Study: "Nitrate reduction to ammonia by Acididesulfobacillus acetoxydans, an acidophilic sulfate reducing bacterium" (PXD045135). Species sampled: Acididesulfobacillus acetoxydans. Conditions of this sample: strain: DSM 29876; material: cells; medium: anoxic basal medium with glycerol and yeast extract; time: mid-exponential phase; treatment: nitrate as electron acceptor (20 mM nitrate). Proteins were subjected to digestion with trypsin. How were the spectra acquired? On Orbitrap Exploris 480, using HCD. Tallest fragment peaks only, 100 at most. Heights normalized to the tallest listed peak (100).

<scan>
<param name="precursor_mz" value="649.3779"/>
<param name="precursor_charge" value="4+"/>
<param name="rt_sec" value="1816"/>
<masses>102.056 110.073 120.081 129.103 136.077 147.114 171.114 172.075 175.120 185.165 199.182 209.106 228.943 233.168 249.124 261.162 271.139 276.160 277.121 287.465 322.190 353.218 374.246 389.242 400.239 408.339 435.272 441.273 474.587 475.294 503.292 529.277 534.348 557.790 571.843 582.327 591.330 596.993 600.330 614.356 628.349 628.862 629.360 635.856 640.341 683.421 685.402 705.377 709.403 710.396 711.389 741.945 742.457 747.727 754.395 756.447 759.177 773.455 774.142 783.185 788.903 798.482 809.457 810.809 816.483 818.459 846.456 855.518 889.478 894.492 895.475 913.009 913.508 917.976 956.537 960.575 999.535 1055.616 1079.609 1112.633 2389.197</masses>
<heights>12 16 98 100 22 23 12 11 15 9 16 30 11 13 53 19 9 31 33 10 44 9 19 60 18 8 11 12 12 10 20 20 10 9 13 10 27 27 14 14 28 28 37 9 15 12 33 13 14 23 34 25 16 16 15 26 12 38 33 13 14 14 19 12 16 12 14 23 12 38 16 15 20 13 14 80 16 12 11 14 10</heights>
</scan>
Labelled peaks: 175.120 [y1], 400.239 [y3], 529.277 [y4], 628.349 [y5], 756.447 [y6], 855.518 [y7], 1055.616 [y9], 571.843 [y10²⁺], 628.862 [y11²⁺], 685.402 [y12²⁺], 741.945 [y13²⁺], 798.482 [y14²⁺], 960.575 [y18²⁺], 683.421 [y19³⁺], 773.455 [y22³⁺], 816.483 [y23³⁺], 277.121 [b2], 999.535 [b10], 1112.633 [b11], 754.395 [b7-H2O], 249.124 [a2], 102.056 [imm(E)], 120.081 [imm(F)], 629.360 [y11²⁺ M+1]
Shortlist:
* FEGNVKPGGLLLLNSSLVKVEPQR, probability 99%
Mods: none
Calculated mass: 2593.4592 Da
Intensity explained: 39%
Bond coverage: 16 of 23
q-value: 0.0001
Organism: Acididesulfobacillus acetoxydans
Precursor neutral mass: 2593.482 Da
Order taken from the database: G3-V5, P7-L10, S16-L17, P22-Q23